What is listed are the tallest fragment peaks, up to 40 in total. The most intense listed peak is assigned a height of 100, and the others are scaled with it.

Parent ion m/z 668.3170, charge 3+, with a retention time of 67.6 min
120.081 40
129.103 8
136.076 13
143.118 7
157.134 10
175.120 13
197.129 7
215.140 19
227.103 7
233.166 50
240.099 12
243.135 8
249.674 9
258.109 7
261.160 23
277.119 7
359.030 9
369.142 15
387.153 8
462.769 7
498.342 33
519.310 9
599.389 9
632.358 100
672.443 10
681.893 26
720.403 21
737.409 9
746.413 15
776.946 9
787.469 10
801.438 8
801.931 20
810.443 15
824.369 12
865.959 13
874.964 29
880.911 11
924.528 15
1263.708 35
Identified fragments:
* 175.120 = y1 +R
* 498.342 = y4 +PII
* 249.674 = y4^2
* 599.389 = y5 +T
* 824.369 = y14^2
* 880.911 = y15^2 +L
* 243.135 = b2 +EL
* 215.140 = a2
* 120.081 = imm. F
* 136.076 = imm. Y
Sequence: ELLNEYGFDGDETPIIR and a sodium ion in place of a proton (+21.982 Da), position not fixed by the fragments [weak]
Observed mass: 2001.929 Da

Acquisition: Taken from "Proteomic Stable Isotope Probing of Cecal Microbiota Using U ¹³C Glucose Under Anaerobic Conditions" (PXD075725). Recorded for this sample: organism: mouse cecal microbiota; treatment: 100% U-13C glucose labelling; medium: deoxygenated M9 medium with 0.3 g/L sodium thioglycolate; setting: anaerobic incubation. The protease here was trypsin. Recorded with HCD fragmentation (instrument: Orbitrap Fusion Lumos).